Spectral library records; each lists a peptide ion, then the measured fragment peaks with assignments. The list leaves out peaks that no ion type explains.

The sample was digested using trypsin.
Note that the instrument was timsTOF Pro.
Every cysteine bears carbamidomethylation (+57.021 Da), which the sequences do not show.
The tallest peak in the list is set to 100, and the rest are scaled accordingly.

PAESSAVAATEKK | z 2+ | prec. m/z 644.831
367.154 ... 100 = b4-H2O; 454.199 ... 39 = b5-H2O; 505.290 ... 27 = y4; 525.226 ... 29 = b6-H2O;
551.783 ... 61 = y11-H2O++; 624.301 ... 36 = b7-H2O; 647.368 ... 61 = y6; 817.482 ... 37 = y8;
904.524 ... 38 = y9; 991.534 ... 92 = y10; 1102.568 ... 34 = y11-H2O; 1120.592 ... 52 = y11
Assignment confidence: almost certain

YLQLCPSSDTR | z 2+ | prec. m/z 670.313
276.164 ... 18 = y2; 405.207 ... 40 = b3; 411.675 ... 9 = y7++; 461.192 ... 9 = y4-NH3;
518.289 ... 20 = b4; 565.241 ... 7 = y5; 662.304 ... 100 = y6; 822.328 ... 48 = y7;
917.408 ... 7 = y8-H2O; 935.419 ... 40 = y8; 1045.460 ... 6 = y9-H2O; 1046.452 ... 20 = b9-H2O;
1063.480 ... 15 = y9; 1064.470 ... 25 = b9
Assignment confidence: almost certain